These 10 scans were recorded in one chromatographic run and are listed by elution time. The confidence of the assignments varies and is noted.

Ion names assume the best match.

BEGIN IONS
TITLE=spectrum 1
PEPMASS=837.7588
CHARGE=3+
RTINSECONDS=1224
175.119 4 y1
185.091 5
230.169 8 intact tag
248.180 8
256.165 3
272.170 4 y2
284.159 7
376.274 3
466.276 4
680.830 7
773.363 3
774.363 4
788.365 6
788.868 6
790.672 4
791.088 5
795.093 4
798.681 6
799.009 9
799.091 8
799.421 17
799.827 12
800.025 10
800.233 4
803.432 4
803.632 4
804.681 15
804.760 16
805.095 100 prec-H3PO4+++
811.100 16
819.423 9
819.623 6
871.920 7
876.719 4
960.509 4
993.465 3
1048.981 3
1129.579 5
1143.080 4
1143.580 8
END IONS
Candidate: [TMT6plex]-RSS[Phospho]K[TMT6plex]C[Carbamidomethyl]C[Carbamidomethyl]C[Carbamidomethyl]IYEK[TMT6plex]PR
Est. probability: 20%
Not ruled out: [TMT6plex]-RS[Phospho]SK[TMT6plex]C[Carbamidomethyl]C[Carbamidomethyl]C[Carbamidomethyl]IYEK[TMT6plex]PR (confidence 20%); [TMT6plex]-RSSK[TMT6plex]C[Carbamidomethyl]C[Carbamidomethyl]C[Carbamidomethyl]IY[Phospho]EK[TMT6plex]PR (confidence 15%); something else (confidence 45%)
The doubt is over which residue is modified.
Precursor neutral mass: 2510.255 Da

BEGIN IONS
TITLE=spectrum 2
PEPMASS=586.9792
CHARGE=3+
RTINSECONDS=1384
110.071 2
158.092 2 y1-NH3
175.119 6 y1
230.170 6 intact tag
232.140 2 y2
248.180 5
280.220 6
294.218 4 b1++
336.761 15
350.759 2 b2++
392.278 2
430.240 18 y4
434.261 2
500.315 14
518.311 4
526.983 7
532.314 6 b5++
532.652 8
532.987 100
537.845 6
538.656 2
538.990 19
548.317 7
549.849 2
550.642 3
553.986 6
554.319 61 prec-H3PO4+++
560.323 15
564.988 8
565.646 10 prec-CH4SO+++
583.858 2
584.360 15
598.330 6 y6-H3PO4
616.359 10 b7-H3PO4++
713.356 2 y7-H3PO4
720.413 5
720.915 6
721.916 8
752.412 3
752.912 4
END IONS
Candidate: [TMT6plex]-K[TMT6plex]IM[Oxidation]TDVS[Phospho]PTGR
Est. probability: 99%
Theoretical neutral mass: 1757.9153 Da | Precursor error: +0.3 ppm | Bonds covered: 6 of 10 | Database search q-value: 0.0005 | From protein: Uncharacterized protein crybg1a isoform X1 (crybg1a, A0ACD6B641) | Precursor neutral mass: 1757.916 Da

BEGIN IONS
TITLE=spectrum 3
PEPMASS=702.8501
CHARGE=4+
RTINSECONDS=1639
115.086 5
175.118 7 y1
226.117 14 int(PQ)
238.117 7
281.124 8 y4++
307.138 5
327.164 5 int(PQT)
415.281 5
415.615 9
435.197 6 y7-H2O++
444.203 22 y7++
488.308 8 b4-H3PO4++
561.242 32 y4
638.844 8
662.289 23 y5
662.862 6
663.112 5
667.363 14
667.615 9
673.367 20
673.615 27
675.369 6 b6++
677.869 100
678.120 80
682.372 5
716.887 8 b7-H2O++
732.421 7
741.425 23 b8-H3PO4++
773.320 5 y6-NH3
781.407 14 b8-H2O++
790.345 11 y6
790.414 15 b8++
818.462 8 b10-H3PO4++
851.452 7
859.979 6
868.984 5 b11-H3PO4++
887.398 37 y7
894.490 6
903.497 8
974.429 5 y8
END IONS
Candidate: [TMT6plex]-K[TMT6plex]RYS[Phospho]YLTEPGTSPQTPC[Carbamidomethyl]ER
Est. probability: 99%
Theoretical neutral mass: 2807.3719 Da | Precursor error: -0.2 ppm | Bonds covered: 8 of 18 | From protein: Ankyrin-3 isoform X15 (ank3b, A0AC58GWZ0) | Precursor neutral mass: 2807.371 Da

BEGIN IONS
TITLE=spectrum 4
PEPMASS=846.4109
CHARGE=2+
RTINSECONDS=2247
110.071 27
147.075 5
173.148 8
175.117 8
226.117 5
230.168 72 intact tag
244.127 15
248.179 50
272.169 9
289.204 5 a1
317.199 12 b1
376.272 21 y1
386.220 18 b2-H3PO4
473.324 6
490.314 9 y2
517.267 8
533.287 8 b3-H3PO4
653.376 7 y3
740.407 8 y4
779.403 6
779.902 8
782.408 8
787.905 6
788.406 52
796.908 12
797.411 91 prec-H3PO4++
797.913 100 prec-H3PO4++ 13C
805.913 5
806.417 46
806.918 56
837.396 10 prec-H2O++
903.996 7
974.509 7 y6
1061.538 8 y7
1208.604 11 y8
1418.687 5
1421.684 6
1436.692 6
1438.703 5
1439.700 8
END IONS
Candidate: [TMT6plex]-SS[Phospho]FSSFSYNK[TMT6plex]
Est. probability: 98%
Theoretical neutral mass: 1690.8009 Da | Precursor error: +3.7 ppm | Bonds covered: 8 of 9 | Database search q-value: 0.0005 | From protein: KICSTOR complex protein SZT2 isoform X1 (szt2, A0AC58JT36) | Precursor neutral mass: 1690.807 Da

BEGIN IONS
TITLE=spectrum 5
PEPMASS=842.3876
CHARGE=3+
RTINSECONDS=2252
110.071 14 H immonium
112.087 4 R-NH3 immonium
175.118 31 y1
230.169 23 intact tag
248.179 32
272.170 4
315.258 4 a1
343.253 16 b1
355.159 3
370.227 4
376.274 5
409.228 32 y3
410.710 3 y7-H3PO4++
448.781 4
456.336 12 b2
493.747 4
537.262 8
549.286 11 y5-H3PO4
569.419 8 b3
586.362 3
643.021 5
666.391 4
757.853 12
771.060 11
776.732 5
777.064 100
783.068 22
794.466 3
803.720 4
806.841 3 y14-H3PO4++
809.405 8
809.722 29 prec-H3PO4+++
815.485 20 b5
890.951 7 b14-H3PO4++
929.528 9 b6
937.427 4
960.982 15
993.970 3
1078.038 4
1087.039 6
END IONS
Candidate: [TMT6plex]-LIIMDNPTES[Phospho]PSRDAS[Phospho]PHR
Est. probability: 65%
Not ruled out: [TMT6plex]-LIIMDNPTESPS[Phospho]RDAS[Phospho]PHR (confidence 25%); [TMT6plex]-LIIMDNPT[Phospho]ESPSRDAS[Phospho]PHR (confidence 10%)
The doubt is over which residue is modified.
From protein: Signal-induced proliferation-associated 1-like 3 (sipa1l3, A0A8M2BKX6) | Precursor neutral mass: 2524.141 Da

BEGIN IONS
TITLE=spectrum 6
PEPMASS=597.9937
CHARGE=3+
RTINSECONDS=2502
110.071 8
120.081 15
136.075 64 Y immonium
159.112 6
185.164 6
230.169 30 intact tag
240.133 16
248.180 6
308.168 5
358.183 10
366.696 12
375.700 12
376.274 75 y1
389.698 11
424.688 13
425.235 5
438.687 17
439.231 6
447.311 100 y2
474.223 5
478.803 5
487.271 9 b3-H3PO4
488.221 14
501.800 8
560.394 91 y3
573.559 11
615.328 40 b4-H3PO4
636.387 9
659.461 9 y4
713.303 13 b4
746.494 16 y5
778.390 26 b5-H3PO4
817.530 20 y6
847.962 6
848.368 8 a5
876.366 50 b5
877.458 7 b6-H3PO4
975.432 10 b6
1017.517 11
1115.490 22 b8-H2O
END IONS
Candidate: [TMT6plex]-TS[Phospho]SQYVASVIAK[TMT6plex]
Est. probability: 40%
Not ruled out: [TMT6plex]-TSS[Phospho]QYVASVIAK[TMT6plex] (confidence 40%); [TMT6plex]-T[Phospho]SSQYVASVIAK[TMT6plex] (confidence 20%)
The doubt is over which residue is modified.
From protein: Protein cordon-bleu (cobl, E7F568) | Precursor neutral mass: 1790.959 Da

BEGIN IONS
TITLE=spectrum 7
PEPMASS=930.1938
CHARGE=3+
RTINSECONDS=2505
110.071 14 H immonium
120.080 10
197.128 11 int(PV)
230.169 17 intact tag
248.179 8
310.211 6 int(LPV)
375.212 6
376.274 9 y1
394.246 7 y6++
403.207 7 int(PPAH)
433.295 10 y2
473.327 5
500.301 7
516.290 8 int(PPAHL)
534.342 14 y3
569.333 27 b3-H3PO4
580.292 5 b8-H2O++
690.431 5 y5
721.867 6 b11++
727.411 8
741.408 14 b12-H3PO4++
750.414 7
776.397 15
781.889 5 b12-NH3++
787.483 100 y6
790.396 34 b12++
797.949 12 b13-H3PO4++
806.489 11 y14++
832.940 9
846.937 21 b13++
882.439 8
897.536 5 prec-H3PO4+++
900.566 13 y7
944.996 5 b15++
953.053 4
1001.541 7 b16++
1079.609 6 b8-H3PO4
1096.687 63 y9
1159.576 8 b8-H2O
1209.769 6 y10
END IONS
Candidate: [TMT6plex]-RNS[Phospho]PIAQTPPAHLPVIPGVTGK[TMT6plex]
Est. probability: 90%
Not ruled out: [TMT6plex]-RNSPIAQT[Phospho]PPAHLPVIPGVTGK[TMT6plex] (confidence 10%)
The doubt is over which residue is modified.
Theoretical neutral mass: 2787.5566 Da | Precursor error: +1.1 ppm | Bonds covered: 10 of 21 | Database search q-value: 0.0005 | From protein: Eukaryotic translation initiation factor 4E-binding protein 2 (eif4ebp2, Q6NYL2) | Precursor neutral mass: 2787.560 Da

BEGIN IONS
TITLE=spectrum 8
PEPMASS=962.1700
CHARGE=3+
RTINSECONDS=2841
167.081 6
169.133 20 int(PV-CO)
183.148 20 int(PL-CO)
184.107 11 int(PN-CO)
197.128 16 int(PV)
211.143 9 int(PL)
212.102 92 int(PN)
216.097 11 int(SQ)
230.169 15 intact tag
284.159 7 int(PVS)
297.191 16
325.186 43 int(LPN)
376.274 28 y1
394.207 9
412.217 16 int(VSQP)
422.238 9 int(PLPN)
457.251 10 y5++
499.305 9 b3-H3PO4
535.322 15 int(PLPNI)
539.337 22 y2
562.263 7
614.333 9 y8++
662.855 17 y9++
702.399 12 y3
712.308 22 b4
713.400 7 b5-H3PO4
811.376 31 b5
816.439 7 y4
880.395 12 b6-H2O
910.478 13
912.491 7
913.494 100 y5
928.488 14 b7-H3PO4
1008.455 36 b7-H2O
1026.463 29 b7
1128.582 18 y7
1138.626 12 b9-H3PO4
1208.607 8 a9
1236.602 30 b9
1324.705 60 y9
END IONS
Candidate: [TMT6plex]-SS[Phospho]LDVSQPLPNIPVSQPNYYK[TMT6plex]
Est. probability: 75%
Not ruled out: [TMT6plex]-S[Phospho]SLDVSQPLPNIPVSQPNYYK[TMT6plex] (confidence 25%)
The doubt is over which residue is modified.
From protein: Protein phosphatase 1, regulatory subunit 13-like (ppp1r13l, Q1L9A3) | Precursor neutral mass: 2883.488 Da

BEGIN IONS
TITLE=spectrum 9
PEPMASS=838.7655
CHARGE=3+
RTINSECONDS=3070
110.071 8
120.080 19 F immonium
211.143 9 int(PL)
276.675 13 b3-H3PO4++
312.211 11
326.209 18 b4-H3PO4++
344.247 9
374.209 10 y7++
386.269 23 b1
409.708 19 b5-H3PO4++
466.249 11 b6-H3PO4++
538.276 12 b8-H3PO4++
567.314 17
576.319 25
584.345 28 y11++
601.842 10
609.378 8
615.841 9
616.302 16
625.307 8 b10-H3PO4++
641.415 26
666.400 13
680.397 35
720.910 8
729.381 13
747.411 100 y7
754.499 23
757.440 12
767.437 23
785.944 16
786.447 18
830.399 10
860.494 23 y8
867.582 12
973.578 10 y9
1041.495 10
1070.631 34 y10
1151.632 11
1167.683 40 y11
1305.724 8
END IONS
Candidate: [TMT6plex]-RPS[Phospho]VS[Phospho]LGSSSPPLLPSLAGFR
Est. probability: 98%
Theoretical neutral mass: 2513.2647 Da | Precursor error: +3.9 ppm | Bonds covered: 6 of 20 | From protein: Rho GTPase-activating protein 35 (arhgap35a, E7F8G5) | Precursor neutral mass: 2513.275 Da

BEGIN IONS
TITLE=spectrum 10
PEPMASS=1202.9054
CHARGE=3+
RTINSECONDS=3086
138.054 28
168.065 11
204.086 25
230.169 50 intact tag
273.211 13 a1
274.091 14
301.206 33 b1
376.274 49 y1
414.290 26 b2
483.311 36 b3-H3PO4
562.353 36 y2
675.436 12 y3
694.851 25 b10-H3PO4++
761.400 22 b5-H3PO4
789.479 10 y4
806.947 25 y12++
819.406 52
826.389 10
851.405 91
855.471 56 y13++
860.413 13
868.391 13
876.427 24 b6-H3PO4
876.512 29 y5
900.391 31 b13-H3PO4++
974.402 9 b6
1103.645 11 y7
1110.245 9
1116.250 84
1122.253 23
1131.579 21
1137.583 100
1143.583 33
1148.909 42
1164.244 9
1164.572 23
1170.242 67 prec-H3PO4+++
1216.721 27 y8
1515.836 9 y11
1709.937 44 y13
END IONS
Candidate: [TMT6plex]-ALS[Phospho]YDDNLERPM[Oxidation]S[Phospho]PPPSDINISNLWK[TMT6plex]
Est. probability: 99%
Theoretical neutral mass: 3605.6920 Da | Precursor error: +0.7 ppm | Bonds covered: 13 of 25 | Precursor neutral mass: 3605.694 Da

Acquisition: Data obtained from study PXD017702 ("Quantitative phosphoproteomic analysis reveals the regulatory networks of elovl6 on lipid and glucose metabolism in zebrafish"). Sample from Danio rerio. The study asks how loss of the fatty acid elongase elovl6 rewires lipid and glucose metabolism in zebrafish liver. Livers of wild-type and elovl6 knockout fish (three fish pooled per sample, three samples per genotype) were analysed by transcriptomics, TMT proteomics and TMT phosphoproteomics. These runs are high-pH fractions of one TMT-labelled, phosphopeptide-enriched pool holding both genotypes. The proteins had been digested by trypsin. Spectra were acquired by HCD fragmentation; the instrument was Q Exactive Plus.